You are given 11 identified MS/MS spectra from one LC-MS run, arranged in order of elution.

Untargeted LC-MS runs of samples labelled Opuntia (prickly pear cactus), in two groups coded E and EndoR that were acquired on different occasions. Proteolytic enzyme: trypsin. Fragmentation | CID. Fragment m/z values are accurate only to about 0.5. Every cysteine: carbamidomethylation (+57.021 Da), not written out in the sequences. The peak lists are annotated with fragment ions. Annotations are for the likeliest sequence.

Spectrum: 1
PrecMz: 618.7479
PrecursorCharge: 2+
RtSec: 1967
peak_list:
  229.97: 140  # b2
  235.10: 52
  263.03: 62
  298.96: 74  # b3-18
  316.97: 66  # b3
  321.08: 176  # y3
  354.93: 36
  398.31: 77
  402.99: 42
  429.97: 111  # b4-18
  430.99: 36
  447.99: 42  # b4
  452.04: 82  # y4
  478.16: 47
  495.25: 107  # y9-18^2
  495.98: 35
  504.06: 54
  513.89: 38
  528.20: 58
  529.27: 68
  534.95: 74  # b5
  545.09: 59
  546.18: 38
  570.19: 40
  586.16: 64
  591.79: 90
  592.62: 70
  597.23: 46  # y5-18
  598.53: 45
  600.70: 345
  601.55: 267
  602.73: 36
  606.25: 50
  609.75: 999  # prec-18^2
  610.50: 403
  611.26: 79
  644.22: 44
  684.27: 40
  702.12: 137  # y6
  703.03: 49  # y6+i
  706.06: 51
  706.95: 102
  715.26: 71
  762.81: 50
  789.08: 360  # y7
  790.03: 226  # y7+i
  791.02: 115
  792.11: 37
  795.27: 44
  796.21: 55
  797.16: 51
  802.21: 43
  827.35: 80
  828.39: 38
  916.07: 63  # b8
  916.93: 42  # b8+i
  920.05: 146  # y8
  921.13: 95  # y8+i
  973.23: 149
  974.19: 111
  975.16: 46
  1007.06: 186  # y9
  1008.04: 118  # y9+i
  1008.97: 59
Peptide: DNSMSSYMSSK (almost certain)

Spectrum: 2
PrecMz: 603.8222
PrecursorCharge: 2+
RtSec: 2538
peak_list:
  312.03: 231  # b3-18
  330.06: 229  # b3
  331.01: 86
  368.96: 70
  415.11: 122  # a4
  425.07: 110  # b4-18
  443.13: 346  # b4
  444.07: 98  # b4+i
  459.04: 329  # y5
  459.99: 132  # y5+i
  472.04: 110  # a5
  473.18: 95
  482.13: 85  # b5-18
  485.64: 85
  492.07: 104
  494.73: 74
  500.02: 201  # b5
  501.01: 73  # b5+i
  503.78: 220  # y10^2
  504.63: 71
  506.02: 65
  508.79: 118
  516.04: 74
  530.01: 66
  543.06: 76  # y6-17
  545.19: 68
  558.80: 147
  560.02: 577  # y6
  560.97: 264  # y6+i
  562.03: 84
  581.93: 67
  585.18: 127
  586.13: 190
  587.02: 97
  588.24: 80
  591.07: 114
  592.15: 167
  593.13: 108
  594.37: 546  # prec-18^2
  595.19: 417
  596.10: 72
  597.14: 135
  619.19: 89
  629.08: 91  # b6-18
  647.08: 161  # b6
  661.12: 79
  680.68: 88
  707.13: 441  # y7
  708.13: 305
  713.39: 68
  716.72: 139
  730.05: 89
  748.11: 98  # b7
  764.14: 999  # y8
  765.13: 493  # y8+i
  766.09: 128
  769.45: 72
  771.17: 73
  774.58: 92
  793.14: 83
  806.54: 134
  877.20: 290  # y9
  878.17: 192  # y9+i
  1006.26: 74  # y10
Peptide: LSELGFTPAGSK (almost certain)

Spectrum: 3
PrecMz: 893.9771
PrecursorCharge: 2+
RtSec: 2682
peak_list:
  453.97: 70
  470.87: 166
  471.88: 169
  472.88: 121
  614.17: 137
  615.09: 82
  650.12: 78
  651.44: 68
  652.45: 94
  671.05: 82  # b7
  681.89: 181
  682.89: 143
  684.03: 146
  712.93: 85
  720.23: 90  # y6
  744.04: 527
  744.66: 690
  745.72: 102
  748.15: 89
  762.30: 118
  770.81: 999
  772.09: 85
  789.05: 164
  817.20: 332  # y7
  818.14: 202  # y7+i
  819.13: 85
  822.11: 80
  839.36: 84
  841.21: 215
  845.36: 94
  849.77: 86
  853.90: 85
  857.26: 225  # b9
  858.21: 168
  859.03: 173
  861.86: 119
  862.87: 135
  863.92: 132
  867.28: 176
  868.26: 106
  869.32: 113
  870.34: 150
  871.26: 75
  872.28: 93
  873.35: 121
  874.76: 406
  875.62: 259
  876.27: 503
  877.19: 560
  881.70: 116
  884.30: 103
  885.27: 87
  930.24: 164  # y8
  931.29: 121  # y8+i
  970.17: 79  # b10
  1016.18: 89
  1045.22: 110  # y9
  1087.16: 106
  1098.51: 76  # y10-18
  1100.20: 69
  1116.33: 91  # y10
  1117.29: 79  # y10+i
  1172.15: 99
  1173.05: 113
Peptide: AAQDTALADLPPTHPIR (highly likely)

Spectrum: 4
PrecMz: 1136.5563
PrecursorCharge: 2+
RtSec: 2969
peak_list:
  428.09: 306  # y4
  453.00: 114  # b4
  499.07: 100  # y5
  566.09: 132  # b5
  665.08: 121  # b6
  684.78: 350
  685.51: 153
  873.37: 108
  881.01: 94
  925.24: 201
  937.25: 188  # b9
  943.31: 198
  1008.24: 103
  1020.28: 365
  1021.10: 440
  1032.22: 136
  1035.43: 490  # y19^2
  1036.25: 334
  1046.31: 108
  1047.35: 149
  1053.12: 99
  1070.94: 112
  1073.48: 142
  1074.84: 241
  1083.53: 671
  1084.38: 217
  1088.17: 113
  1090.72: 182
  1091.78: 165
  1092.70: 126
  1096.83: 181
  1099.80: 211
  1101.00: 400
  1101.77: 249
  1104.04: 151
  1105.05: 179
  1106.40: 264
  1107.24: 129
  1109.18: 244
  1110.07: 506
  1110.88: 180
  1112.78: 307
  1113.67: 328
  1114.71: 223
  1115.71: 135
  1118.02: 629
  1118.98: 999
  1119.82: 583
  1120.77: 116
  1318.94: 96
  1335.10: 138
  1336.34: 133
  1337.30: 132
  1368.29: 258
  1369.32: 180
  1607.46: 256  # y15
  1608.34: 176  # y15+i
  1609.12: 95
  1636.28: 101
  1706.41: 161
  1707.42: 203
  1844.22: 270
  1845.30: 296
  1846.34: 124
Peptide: SDLHIVSNASCTTNCLAPLAK (highly likely)

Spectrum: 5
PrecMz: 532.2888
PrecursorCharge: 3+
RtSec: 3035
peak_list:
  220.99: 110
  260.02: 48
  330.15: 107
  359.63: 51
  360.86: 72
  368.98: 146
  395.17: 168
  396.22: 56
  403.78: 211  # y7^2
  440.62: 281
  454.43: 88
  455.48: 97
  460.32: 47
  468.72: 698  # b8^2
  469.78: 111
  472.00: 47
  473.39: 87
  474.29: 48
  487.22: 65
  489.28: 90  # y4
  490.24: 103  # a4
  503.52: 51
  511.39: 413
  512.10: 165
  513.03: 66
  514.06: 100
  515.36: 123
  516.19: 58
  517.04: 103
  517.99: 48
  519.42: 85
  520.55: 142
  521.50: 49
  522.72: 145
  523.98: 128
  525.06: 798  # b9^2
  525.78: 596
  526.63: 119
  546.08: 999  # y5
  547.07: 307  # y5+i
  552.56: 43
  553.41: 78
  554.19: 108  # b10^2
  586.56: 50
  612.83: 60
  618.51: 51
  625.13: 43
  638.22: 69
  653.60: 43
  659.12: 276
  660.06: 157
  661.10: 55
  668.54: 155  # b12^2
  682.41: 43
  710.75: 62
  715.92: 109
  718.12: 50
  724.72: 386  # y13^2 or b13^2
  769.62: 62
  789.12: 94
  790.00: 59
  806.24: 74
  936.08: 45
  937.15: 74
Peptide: M(ox)KEIAEAFLGQTIK (almost certain)

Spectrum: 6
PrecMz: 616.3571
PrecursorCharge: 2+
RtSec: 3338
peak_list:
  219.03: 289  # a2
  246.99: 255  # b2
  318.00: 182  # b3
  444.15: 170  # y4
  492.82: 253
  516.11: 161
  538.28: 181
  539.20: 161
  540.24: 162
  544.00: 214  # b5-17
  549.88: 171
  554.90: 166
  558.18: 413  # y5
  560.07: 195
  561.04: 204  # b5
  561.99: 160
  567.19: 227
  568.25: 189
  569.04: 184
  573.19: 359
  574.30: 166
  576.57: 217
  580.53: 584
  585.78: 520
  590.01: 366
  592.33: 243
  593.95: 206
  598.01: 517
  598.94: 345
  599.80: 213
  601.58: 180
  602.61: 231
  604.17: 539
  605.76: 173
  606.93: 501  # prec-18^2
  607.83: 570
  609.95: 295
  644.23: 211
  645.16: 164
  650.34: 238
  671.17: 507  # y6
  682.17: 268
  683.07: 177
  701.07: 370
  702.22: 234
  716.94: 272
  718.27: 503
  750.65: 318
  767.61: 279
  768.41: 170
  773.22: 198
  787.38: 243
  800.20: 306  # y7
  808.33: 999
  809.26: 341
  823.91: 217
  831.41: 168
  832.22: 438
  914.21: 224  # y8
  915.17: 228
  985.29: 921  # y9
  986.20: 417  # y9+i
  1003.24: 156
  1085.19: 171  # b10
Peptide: VFANEINLAIK (almost certain)

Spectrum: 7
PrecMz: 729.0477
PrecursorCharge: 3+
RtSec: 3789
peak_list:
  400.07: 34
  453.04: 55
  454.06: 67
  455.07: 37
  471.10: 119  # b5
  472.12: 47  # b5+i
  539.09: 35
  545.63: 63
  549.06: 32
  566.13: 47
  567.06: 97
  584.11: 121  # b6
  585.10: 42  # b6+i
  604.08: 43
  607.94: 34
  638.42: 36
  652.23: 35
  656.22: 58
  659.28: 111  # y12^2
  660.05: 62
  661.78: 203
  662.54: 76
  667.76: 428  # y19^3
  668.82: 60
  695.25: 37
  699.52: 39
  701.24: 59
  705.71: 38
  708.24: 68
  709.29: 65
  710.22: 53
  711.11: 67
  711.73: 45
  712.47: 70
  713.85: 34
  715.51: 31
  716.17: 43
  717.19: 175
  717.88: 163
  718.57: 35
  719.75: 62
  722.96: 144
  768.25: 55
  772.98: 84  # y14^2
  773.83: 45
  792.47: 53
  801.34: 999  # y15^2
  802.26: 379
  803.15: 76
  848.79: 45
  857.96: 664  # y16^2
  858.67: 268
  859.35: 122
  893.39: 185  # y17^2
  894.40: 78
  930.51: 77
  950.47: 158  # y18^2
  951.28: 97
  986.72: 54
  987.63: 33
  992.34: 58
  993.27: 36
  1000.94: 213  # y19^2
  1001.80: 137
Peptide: ALTNAIGNLNIHDAYADALSK (almost certain)

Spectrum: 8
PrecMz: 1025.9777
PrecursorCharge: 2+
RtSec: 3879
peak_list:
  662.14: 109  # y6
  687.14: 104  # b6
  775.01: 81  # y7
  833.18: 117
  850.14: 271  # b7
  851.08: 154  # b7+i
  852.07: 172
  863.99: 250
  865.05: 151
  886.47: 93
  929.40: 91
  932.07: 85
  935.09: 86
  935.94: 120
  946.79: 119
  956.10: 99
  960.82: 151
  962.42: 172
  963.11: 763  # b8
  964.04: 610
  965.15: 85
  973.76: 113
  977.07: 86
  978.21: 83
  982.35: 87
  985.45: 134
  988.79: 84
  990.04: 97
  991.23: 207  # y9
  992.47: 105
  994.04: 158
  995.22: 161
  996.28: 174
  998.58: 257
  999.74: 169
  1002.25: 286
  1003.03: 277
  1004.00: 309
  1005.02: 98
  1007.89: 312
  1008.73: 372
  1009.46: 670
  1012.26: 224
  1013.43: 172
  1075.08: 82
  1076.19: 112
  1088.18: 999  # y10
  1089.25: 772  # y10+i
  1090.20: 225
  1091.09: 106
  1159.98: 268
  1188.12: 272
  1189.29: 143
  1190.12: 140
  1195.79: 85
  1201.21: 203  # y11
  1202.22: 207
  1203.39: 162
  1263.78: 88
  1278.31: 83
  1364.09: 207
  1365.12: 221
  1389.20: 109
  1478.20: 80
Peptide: GEEEEIYLPDTIDVADSR (highly likely)

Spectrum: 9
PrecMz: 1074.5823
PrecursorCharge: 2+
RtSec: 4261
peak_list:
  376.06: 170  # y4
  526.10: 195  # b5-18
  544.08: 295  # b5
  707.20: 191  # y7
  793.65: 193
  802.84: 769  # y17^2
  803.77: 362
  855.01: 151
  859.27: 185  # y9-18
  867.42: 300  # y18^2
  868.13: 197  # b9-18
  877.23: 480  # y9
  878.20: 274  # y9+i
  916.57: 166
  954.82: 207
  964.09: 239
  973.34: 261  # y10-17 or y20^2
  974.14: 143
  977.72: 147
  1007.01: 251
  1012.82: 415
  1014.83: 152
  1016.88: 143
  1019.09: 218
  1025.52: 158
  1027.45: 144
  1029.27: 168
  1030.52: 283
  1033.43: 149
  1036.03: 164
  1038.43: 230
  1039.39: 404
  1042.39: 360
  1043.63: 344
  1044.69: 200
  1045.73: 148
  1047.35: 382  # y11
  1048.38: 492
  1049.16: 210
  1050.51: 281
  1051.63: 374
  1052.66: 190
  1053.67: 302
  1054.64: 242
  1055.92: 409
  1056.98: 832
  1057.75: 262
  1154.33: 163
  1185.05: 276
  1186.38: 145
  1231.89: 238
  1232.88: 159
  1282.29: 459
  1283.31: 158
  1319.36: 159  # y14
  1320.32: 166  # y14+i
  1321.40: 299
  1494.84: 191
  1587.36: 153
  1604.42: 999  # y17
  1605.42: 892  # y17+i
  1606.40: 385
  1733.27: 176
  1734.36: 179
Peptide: TTLVEPTSGNTGIGLAFIAASK (highly likely)

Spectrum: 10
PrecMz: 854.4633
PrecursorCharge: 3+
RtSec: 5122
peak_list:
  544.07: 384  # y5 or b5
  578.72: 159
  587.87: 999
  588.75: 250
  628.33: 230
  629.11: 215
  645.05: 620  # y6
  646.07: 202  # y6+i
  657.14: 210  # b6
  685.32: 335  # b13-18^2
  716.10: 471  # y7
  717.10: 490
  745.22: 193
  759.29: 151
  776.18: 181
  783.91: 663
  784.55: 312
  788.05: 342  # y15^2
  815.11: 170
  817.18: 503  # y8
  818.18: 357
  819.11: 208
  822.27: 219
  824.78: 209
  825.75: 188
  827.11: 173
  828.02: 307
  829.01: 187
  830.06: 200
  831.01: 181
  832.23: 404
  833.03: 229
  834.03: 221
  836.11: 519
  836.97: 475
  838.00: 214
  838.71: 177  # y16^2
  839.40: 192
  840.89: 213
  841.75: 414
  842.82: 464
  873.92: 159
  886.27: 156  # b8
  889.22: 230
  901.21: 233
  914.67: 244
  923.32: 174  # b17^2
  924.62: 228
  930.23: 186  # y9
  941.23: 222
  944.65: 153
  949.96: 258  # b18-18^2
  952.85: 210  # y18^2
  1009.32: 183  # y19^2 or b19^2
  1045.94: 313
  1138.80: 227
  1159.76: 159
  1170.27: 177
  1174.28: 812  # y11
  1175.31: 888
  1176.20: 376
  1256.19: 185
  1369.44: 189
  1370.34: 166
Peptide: IELSTLTQTSISLPFITATQDGPK (highly likely)

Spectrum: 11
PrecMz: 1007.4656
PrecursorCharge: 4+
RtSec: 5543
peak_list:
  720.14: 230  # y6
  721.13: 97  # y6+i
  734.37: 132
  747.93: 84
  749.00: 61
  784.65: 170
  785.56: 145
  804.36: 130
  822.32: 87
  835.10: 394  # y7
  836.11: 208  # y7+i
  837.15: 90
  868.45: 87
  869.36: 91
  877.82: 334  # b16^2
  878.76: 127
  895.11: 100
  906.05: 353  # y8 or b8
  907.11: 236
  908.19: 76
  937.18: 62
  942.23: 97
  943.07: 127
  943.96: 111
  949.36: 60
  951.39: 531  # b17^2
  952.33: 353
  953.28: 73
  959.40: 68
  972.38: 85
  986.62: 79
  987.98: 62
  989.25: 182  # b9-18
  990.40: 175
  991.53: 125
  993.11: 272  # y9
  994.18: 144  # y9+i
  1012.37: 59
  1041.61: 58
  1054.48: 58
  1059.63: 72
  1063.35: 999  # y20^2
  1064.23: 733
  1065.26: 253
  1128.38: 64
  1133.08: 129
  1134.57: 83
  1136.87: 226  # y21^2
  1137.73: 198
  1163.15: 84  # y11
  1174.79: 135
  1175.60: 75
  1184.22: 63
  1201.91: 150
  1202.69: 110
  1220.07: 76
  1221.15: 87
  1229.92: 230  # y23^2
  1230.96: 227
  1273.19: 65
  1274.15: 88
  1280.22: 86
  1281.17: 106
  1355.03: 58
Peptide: FLGPFSEQTPSYLTGEFPGDYGWDTAGLSADPETFAR (highly likely)